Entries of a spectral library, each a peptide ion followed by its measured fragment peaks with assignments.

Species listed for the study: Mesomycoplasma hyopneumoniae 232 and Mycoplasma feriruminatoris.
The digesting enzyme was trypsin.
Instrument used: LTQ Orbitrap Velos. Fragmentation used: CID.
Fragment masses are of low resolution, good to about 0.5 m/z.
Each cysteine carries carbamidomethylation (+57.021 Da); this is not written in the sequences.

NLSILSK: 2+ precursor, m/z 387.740
129.03 13
138.03 18
155.09 33
183.07 43
200.11 329 a2
201.08 21
227.30 13
228.11 216 b2
229.06 13
234.19 43 y2
281.18 24
297.20 15
302.68 12
315.20 21 b3
330.90 22 y6(2+)
335.77 87
342.37 11
347.23 57 y3
349.52 27
352.24 13
356.17 48
358.20 11
361.54 32
410.21 14
460.31 99 y4
461.37 12 y4 iso1
465.30 14
467.58 17
468.36 11
479.69 12
524.39 17
529.38 38 y5-H2O
541.33 13
547.37 999 y5
548.33 119 y5 iso1
557.35 15
644.41 19
660.50 28 y6
670.43 94
671.46 16
Estimated probability: 95%

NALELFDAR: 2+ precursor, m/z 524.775
158.06 51
186.11 110 b2
191.04 24
240.18 31
243.12 62
246.12 298 y2
271.16 44 a3
281.27 43 b3-H2O
282.13 65 b3-NH3
299.14 302 b3
300.12 30
361.21 174 y3
410.16 38 b4-H2O
411.27 54 b4-NH3
423.33 31
428.21 223 b4
429.02 34 b4 iso1
432.33 99 y7(2+)
467.85 23 y8(2+)
472.75 52
478.29 35
496.28 47
498.77 24
541.33 89 b5
576.33 23
621.34 697 y5
622.36 131 y5 iso1
671.40 36 b6-NH3
688.39 63 b6
689.36 61
700.35 51
732.40 44 y6-H2O
750.39 999 y6
751.37 223 y6 iso1
788.46 39
803.40 63 b7
831.38 128
863.49 577 y7
864.47 168 y7 iso1
944.50 36
Estimated probability: 99%

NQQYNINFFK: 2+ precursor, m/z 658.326
226.09 118 b2-NH3
243.08 229 b2
294.24 205 y2
336.14 93
337.12 118
354.28 65 b3-NH3
371.20 208 b3
441.36 205 y3
442.29 60 y3 iso1
517.24 76 b4-NH3
528.63 200
529.32 75
534.24 155 b4
538.28 93 y4-NH3
555.30 660 y4
556.31 178 y4 iso1
592.56 375
597.55 114
601.55 104 y9(2+)
606.70 205
624.07 192
631.43 69 b5-NH3
632.53 285
668.43 214 y5
726.33 62
727.46 135
744.36 174 b6-NH3
761.42 206 b6
762.42 62 b6 iso1
782.46 694 y6
783.49 234 y6 iso1
945.54 999 y7
946.51 388 y7 iso1
1005.57 75 b8-NH3
1022.56 67 b8
1056.63 136 y8-NH3
1057.60 84 y8-NH3 iso1
1073.55 856 y8
1074.59 473 y8 iso1
1169.67 61 b9
Estimated probability: 99%